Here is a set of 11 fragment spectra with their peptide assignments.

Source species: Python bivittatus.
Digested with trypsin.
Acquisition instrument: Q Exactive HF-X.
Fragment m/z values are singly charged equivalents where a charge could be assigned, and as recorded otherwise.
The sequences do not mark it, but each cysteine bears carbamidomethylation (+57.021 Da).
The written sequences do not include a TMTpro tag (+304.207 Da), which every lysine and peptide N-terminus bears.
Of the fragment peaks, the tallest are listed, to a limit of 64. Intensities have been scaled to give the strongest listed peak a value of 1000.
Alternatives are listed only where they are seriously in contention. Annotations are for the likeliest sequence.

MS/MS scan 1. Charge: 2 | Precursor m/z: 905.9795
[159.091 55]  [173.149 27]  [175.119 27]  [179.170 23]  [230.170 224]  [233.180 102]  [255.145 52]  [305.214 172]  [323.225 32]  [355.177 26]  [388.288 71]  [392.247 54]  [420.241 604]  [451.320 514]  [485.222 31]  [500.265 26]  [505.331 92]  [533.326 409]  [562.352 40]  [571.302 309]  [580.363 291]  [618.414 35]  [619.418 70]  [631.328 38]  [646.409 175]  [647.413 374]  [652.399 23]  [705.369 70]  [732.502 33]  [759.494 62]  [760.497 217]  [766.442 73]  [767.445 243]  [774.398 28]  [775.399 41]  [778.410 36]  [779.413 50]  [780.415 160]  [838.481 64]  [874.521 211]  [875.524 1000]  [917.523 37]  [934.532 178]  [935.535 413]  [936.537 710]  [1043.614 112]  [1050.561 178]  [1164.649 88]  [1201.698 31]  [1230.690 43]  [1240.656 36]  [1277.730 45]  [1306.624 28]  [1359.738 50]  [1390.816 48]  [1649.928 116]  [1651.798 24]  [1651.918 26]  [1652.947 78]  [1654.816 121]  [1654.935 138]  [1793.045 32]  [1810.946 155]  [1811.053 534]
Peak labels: 175.119 y1 +R, 500.265 y4 +PMP, 571.302 y5 +A, 1306.624 y11, 392.247 b1 +S, 505.331 b2 +I, 652.399 b3 +F, 1240.656 b8, 255.145 y2-NH3, 1810.946 p, 305.214 tag ion
Peptide call: SIFTVCLDAPMPR (90%)
Formula: C74[13C]7H132N18[15N]2O22S2
Explained intensity: 10%
Measured neutral mass: 1809.944 Da

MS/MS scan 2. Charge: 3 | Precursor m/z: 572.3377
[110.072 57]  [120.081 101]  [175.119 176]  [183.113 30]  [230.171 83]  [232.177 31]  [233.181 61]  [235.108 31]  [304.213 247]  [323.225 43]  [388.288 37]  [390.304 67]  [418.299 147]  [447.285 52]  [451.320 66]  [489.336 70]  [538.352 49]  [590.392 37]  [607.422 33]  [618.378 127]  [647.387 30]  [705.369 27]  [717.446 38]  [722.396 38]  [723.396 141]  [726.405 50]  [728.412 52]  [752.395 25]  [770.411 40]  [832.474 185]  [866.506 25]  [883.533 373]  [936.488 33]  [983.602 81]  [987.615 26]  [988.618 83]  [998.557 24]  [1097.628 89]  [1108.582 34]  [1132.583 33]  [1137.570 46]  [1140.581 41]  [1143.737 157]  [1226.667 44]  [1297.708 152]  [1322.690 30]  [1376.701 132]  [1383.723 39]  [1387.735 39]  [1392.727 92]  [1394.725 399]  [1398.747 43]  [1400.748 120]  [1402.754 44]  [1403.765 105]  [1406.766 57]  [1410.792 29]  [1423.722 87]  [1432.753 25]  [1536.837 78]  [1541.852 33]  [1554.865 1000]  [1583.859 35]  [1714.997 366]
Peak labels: 175.119 y1 +R, 607.422 y2 +K, 304.213 y2^2+, 883.533 y4 +FE, 998.557 y5 +D, 1097.628 y6 +V, 1226.667 y7 +E, 1297.708 y8 +A, 418.299 b1 +I, 489.336 b2 +A, 618.378 b3 +E, 717.446 b4 +V, 832.474 b5 +D, 1108.582 b7 +FE, 866.506 y4-NH3, 390.304 a1, 1714.997 p, 120.081 imm(F)
Peptide call: IAEVDFEKR (99%)
Formula: C65[13C]14H129N15[15N]4O22
Explained intensity: 37%
Measured neutral mass: 1713.991 Da

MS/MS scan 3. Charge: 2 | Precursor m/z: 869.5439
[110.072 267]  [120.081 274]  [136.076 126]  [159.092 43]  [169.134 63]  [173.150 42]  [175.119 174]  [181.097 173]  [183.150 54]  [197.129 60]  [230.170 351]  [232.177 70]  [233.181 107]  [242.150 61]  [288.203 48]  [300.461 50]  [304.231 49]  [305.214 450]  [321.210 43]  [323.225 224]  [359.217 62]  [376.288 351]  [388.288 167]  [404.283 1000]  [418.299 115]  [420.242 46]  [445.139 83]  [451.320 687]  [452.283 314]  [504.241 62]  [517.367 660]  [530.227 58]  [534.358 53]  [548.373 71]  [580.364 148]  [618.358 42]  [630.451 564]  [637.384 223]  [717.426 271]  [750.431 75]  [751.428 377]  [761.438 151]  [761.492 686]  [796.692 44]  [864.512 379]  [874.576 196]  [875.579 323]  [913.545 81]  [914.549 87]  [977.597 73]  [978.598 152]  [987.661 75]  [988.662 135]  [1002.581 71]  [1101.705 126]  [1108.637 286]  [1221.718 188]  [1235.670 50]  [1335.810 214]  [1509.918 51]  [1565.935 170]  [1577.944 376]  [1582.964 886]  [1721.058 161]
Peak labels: 451.320 y1 +K, 580.364 y2 +E, 637.384 y3 +G, 751.428 y4 +N, 864.512 y5 +L, 977.597 y6 +I, 1108.637 y7 +M, 1221.718 y8 +I, 404.283 b1 +V, 517.367 b2 +I, 630.451 b3 +I, 761.492 b4 +M, 874.576 b5 +I, 987.661 b6 +L, 1101.705 b7 +N, 376.288 a1, 305.214 tag ion
Peptide call: VIIMILNGEK (99%)
Formula: C67[13C]14H142N14[15N]4O20S
Explained intensity: 49%
Measured neutral mass: 1737.073 Da

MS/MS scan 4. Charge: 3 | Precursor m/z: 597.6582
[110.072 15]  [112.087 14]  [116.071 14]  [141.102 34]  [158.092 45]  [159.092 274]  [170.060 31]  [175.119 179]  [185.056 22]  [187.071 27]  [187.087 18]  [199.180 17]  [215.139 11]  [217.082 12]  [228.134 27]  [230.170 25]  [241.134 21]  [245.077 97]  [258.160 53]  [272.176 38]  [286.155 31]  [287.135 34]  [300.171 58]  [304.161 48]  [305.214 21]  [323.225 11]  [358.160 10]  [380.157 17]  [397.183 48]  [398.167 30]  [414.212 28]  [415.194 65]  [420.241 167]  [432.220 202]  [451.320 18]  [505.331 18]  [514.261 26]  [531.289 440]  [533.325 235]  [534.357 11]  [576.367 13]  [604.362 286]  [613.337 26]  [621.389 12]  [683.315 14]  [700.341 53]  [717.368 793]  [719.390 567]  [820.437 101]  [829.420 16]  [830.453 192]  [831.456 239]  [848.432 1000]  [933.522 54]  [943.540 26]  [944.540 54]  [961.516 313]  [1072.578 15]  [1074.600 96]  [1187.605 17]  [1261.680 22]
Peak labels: 175.119 y1 +R, 304.161 y2 +E, 432.220 y3 +Q, 531.289 y4 +V, 717.368 y5 +W, 830.453 y6 +L, 943.540 y7 +L, 1072.578 y8 +E, 1187.605 y9 +D, 420.241 b1 +D, 533.325 b2 +L, 604.362 b3 +A, 719.390 b4 +D, 848.432 b5 +E, 961.516 b6 +L, 1074.600 b7 +L, 158.092 y1-NH3, 286.155 y2-H2O, 287.135 y2-NH3, 414.212 y3-H2O, 415.194 y3-NH3, 514.261 y4-NH3, 700.341 y5-NH3, 505.331 a2, 576.367 a3, 820.437 a5, 933.522 a6, 187.071 int. AD, 217.082 int. DE-CO, 228.134 int. VQ, 245.077 int. DE, 272.176 int. LW-CO, 300.171 int. LW, 358.160 int. DEL, 112.087 imm(R-NH3), 159.092 imm(W), 305.214 tag ion
Peptide call: DLADELLWVQER (99%)
Formula: C74[13C]7H128N18[15N]2O25
Explained intensity: 88%
Measured neutral mass: 1789.953 Da

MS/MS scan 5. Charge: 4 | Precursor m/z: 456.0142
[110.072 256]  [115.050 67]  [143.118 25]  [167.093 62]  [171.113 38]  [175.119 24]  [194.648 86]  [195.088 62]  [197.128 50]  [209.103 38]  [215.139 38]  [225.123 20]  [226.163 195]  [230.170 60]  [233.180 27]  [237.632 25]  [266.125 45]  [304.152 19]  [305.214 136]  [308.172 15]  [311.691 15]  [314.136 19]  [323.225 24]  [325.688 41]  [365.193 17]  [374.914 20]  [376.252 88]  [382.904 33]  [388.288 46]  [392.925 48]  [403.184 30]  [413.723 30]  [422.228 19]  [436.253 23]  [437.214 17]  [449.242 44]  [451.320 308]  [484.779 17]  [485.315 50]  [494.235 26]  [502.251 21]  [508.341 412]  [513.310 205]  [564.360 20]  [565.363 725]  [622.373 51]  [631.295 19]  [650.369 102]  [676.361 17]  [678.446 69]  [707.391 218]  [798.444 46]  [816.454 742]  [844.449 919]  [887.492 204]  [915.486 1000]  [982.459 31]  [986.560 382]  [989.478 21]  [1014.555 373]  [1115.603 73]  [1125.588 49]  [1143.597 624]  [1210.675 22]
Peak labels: 451.320 y1 +K, 226.163 y1^2+, 508.341 y2 +G, 565.363 y3 +G, 678.446 y4 +I, 376.252 b1 +A, 513.310 b2 +H, 650.369 b3 +H, 325.688 b3^2+, 707.391 b4 +G, 844.449 b5 +H, 915.486 b6 +A, 1014.555 b7 +V, 1143.597 b8 +E, 413.723 b5-H2O^2+, 449.242 b6-H2O^2+, 1125.588 b8-H2O, 485.315 a2, 622.373 a3, 816.454 a5, 887.492 a6, 986.560 a7, 1115.603 a8, 115.050 int. GG, 143.118 int. AV-CO, 167.093 int. HG-CO, 171.113 int. AV, 195.088 int. HG, 209.103 int. HA, 266.125 int. GHA, 308.172 int. HAV, 365.193 int. GHAV, 403.184 int. HGHA, 437.214 int. HAVE, 110.072 imm(H), 305.214 tag ion
Peptide call: AHHGHAVEIGGK (99%)
Formula: C68[13C]14H131N21[15N]4O21
Explained intensity: 90%
Measured neutral mass: 1820.028 Da

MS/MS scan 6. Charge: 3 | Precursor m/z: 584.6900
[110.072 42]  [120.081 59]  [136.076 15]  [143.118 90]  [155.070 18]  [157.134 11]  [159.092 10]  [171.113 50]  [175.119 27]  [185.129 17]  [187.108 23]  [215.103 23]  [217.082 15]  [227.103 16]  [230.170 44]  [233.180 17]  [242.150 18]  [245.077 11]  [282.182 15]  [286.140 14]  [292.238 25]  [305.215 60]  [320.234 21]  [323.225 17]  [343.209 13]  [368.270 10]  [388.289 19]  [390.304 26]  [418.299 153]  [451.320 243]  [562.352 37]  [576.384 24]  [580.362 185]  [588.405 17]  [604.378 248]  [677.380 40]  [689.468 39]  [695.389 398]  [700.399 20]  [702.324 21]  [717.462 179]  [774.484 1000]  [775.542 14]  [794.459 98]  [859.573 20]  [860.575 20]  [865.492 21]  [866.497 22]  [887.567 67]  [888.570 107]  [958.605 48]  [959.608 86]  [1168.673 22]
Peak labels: 451.320 y1 +K, 580.362 y2 +E, 695.389 y3 +D, 794.459 y4 +V, 865.492 y5 +A, 418.299 b1 +L, 604.378 b2 +W, 717.462 b3 +L, 774.484 b4 +G, 887.567 b5 +L, 958.605 b6 +A, 562.352 y2-H2O, 677.380 y3-H2O, 390.304 a1, 576.384 a2, 689.468 a3, 859.573 a5, 143.118 int. LG-CO, 157.134 int. LA-CO, 171.113 int. LG, 185.129 int. LA, 187.108 int. VD-CO, 215.103 int. VD, 217.082 int. DE-CO, 242.150 int. GLA, 245.077 int. DE, 286.140 int. AVD, 159.092 imm(W), 305.215 tag ion, 860.575 a5 13C, 866.497 y5 13C
Peptide call: LWLGLAVDEK (99%)
Formula: C70[13C]14H136N14[15N]4O21
Explained intensity: 83%
Measured neutral mass: 1751.048 Da

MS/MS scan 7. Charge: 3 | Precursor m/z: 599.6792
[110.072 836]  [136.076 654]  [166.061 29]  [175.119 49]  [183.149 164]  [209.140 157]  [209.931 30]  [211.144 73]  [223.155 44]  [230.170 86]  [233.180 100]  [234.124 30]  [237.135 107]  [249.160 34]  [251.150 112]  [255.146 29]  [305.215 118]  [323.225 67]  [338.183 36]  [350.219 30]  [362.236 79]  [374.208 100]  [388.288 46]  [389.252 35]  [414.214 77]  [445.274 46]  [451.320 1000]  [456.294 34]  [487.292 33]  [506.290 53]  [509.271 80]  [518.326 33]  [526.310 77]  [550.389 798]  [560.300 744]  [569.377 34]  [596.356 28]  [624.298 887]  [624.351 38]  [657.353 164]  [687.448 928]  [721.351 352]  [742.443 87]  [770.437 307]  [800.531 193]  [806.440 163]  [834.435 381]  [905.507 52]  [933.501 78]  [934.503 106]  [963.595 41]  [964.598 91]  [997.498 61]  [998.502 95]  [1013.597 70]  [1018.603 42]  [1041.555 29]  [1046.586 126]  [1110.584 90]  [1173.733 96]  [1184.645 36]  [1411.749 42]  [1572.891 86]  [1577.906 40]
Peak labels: 451.320 y1 +K, 550.389 y2 +V, 687.448 y3 +H, 800.531 y4 +L, 963.595 y5 +Y, 1173.733 y7 +PI, 362.236 b1 +G, 509.271 b2 +M(+15.99), 624.298 b3 +D, 721.351 b4 +P, 834.435 b5 +I, 997.498 b6 +Y, 1110.584 b7 +L, 445.274 b2-CH4SO, 560.300 b3-CH4SO, 657.353 b4-CH4SO, 770.437 b5-CH4SO, 933.501 b6-CH4SO, 1046.586 b7-CH4SO, 806.440 a5, 183.149 int. PI-CO, 209.140 int. HV-CO, 211.144 int. PI, 223.155 int. LH-CO, 237.135 int. HV, 251.150 int. LH, 350.219 int. LHV, 374.208 int. PIY, 414.214 int. YLH, 487.292 int. PIYL, 624.351 int. PIYLH, 110.072 imm(H), 136.076 imm(Y), 305.215 tag ion
Peptide call: GM(+15.99)DPIYLHVK (99%)
Formula: C70[13C]14H135N15[15N]4O21S
Explained intensity: 85%
Measured neutral mass: 1796.016 Da

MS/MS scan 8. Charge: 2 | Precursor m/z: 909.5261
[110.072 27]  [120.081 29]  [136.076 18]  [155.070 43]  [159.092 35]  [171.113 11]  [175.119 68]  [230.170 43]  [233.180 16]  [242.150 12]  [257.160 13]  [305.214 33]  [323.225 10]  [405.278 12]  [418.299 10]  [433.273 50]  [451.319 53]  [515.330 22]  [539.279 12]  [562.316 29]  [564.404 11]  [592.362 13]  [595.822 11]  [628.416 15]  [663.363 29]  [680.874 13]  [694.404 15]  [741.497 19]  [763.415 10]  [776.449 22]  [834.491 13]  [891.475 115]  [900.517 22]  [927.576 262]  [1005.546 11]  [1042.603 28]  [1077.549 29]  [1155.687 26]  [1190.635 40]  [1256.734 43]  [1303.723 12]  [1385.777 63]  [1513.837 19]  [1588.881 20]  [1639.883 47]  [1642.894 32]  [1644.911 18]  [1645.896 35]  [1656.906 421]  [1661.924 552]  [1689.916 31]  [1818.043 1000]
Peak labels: 175.119 y1 +R, 515.330 y5, 628.416 y6 +L, 741.497 y7 +L, 927.576 y8 +W, 1042.603 y9 +D, 1155.687 y10 +I, 1256.734 y11 +T, 1385.777 y12 +E, 433.273 b1 +Q, 562.316 b2 +E, 663.363 b3 +T, 776.449 b4 +I, 891.475 b5 +D, 1077.549 b6 +W, 1190.635 b7 +L, 1303.723 b8 +L, 257.160 y2-NH3, 405.278 a1, 900.517 p-H2O^2+, 1818.043 p, 242.150 int. GLA, 159.092 imm(W), 305.214 tag ion
Peptide call: QETIDWLLGLAVR (99%)
Formula: C77[13C]7H137N19[15N]2O23
Explained intensity: 56%
Measured neutral mass: 1817.038 Da

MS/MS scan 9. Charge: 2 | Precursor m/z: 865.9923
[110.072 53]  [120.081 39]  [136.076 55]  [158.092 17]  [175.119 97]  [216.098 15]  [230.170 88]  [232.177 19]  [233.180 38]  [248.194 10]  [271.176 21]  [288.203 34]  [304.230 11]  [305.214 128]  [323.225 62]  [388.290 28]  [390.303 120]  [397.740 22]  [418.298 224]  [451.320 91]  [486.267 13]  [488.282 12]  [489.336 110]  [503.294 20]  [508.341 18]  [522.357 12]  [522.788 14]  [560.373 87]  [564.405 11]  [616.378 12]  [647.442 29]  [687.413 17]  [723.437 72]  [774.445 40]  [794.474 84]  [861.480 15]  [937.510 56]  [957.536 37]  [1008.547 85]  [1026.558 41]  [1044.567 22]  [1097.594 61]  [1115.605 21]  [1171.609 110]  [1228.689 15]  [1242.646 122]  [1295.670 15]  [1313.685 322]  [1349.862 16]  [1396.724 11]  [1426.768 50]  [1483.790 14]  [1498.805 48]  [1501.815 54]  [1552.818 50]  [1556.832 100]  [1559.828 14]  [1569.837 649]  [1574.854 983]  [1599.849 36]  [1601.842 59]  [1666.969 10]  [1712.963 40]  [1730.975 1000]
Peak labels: 175.119 y1 +R, 288.203 y2 +I, 503.294 y4 +SQ, 616.378 y5 +L, 687.413 y6 +A, 774.445 y7 +S, 937.510 y8 +Y, 1008.547 y9 +A, 1171.609 y10 +Y, 1242.646 y11 +A, 1313.685 y12 +A, 418.298 b1 +I, 489.336 b2 +A, 560.373 b3 +A, 723.437 b4 +Y, 794.474 b5 +A, 957.536 b6 +Y, 1044.567 b7 +S, 1115.605 b8 +A, 1228.689 b9 +L, 158.092 y1-NH3, 271.176 y2-NH3, 486.267 y4-NH3, 1295.670 y12-H2O, 1026.558 b7-H2O, 1097.594 b8-H2O, 390.303 a1, 1730.975 p, 136.076 imm(Y), 305.214 tag ion
Peptide call: IAAYAYSALSQIR (99%)
Formula: C73[13C]7H128N18[15N]2O22
Explained intensity: 53%
Measured neutral mass: 1729.970 Da

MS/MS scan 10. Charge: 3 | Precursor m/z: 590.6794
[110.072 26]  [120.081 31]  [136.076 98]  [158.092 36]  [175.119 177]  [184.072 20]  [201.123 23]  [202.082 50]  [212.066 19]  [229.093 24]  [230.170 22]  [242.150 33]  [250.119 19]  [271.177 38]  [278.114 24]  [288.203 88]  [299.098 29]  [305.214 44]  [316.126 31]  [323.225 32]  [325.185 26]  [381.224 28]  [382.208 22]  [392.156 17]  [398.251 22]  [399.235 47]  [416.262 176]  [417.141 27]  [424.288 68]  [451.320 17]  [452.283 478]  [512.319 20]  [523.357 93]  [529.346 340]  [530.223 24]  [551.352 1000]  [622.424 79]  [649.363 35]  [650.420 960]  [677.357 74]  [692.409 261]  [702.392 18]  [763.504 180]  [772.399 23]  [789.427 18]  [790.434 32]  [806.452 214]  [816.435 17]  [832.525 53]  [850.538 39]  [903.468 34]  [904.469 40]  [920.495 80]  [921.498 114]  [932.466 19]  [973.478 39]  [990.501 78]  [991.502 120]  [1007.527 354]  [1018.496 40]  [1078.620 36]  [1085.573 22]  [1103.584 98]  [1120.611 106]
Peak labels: 175.119 y1 +R, 288.203 y2 +I, 416.262 y3 +Q, 529.346 y4 +L, 692.409 y5 +Y, 806.452 y6 +N, 920.495 y7 +N, 1007.527 y8 +S, 1120.611 y9 +L, 452.283 b1 +F, 551.352 b2 +V, 650.420 b3 +V, 763.504 b4 +L, 850.538 b5 +S, 1078.620 b7 +NN, 158.092 y1-NH3, 271.177 y2-NH3, 398.251 y3-H2O, 399.235 y3-NH3, 512.319 y4-NH3, 789.427 y6-NH3, 903.468 y7-NH3, 990.501 y8-NH3, 1103.584 y9-NH3, 832.525 b5-H2O, 424.288 a1, 523.357 a2, 622.424 a3, 184.072 int. SN-H2O, 201.123 int. LS, 202.082 int. SN, 229.093 int. NN, 242.150 int. LQ, 250.119 int. NY-CO, 278.114 int. NY, 316.126 int. SNN, 392.156 int. NNY, 120.081 imm(F), 136.076 imm(Y), 305.214 tag ion
Peptide call: FVVLSNNYLQIR (99%)
Formula: C76[13C]7H133N19[15N]2O21
Explained intensity: 87%
Measured neutral mass: 1769.016 Da

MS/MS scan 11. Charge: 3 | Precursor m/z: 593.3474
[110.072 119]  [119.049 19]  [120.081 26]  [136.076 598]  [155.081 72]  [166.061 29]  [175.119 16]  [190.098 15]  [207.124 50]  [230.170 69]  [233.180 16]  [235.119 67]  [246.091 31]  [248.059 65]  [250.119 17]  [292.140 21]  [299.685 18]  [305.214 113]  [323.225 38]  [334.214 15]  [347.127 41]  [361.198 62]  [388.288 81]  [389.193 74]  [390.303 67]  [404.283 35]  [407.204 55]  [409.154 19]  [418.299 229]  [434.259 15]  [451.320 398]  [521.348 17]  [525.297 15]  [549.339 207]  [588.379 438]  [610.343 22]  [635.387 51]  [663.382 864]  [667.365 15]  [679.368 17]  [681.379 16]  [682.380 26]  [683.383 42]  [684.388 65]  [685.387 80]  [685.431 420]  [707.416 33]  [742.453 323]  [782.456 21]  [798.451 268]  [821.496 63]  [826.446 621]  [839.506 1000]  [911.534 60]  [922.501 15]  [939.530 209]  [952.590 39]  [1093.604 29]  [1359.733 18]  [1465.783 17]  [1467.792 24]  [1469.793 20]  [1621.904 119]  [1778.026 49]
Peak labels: 451.320 y1 +K, 588.379 y2 +H, 685.431 y3 +P, 742.453 y4 +G, 839.506 y5 +P, 952.590 y6 +L, 418.299 b1 +L, 549.339 b2 +M, 663.382 b3 +N, 826.446 b4 +Y, 939.530 b5 +L, 1093.604 b7 +PG, 922.501 b5-NH3, 390.303 a1, 521.348 a2, 635.387 a3, 798.451 a4, 911.534 a5, 1778.026 p, 155.081 int. PG, 207.124 int. PH-CO, 235.119 int. PH, 246.091 int. MN, 292.140 int. GPH, 389.193 int. PGPH, 409.154 int. MNY, 110.072 imm(H), 136.076 imm(Y), 305.214 tag ion
Peptide call: LMNYLPGPHK (99%)
Formula: C70[13C]14H134N16[15N]4O19S
Explained intensity: 84%
Measured neutral mass: 1777.020 Da